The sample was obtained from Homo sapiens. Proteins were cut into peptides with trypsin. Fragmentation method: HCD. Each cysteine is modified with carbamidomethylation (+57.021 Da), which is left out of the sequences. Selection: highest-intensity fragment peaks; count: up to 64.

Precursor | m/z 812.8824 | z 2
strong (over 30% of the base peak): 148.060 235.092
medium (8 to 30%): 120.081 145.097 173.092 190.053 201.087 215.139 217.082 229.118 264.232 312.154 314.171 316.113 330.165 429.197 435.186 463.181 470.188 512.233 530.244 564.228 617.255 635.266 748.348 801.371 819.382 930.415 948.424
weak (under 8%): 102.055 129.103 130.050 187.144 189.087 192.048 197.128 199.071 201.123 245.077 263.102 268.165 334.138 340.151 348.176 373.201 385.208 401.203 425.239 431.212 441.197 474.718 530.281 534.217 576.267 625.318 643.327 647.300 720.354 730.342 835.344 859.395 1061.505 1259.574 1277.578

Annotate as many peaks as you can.
y1 +E 148.060, y2 +S 235.092, y3 +L 348.176, b2 +TA 173.092, b4 +FD 435.186, b5 +E 564.228, b6 +A 635.266, b7 +I 748.348, b8 +A 819.382, b9 +E 948.424, b10 +L 1061.505, b12 +DT 1277.578, y1-H2O 130.050, y2-H2O 217.082, y3-H2O 330.165, y4-H2O 431.212, y8-H2O 859.395, b6-H2O 617.255, b7-H2O 730.342, b8-H2O 801.371, b9-H2O 930.415, b12-H2O 1259.574, a2 145.097, a7 720.354, internal TL-CO 187.144, internal TL-H2O 197.128, internal EA 201.087, internal LS 201.123, internal TL 215.139, internal LD 229.118, internal DE 245.077, internal FD 263.102, internal EAI 314.171, internal DEA 316.113, internal AFD 334.138, internal EAIA 385.208, internal DEAI 429.197, internal AFDE 463.181, imm(E) 102.055, imm(F) 120.081

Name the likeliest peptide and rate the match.
  TAFDEAIAELDTLSE (almost certain, 99%)